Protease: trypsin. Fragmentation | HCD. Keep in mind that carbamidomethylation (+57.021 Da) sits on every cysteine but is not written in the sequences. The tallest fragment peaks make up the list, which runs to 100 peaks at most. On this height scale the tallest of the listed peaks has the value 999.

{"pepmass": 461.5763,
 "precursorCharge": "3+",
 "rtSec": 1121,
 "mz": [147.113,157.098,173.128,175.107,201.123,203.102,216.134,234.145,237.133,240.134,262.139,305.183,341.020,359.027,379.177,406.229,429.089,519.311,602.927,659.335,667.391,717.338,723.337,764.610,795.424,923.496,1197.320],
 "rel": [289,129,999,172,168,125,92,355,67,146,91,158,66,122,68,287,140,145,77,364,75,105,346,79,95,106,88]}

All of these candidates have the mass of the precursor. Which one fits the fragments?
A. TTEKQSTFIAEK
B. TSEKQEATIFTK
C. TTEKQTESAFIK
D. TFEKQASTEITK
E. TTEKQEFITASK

Candidate E, TTEKQEFITASK.

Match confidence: 0.99
Peaks accounted for:
y1: 147.113
a2: 175.107
b2: 203.102
y2-H2O: 216.134
y2: 234.145
y3: 305.183
y4: 406.229
y5: 519.311
b6: 717.338
y7: 795.424
y8: 923.496